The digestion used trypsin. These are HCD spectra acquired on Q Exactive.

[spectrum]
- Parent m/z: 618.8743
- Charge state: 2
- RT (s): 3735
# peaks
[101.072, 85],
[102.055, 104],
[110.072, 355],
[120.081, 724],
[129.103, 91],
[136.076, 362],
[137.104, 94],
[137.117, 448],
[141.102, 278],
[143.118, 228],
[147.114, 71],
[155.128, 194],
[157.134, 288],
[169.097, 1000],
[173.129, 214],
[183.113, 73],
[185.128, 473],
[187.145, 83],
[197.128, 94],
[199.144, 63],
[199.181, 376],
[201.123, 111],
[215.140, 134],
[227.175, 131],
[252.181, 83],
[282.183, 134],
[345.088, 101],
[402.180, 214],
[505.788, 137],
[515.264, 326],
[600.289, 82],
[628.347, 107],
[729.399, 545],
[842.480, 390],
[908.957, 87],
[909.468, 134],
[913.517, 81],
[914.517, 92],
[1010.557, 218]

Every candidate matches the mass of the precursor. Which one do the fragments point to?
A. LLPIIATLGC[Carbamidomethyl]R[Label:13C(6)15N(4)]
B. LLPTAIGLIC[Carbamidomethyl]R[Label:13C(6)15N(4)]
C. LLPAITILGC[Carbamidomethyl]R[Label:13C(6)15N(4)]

Answer: C (LLPAITILGC[Carbamidomethyl]R[Label:13C(6)15N(4)]). Count the b and y ions that match: 7 for A, 6 for B and 9 for C.

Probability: 99%
What each peak is:
mz,ion
185.128,y_1
402.180,y_3
515.264,y_4
628.347,y_5
729.399,y_6
842.480,y_7
913.517,y_8
505.788,y_9++
227.175,b_2
199.181,a_2
282.183,int LPA
914.517,y_8 13C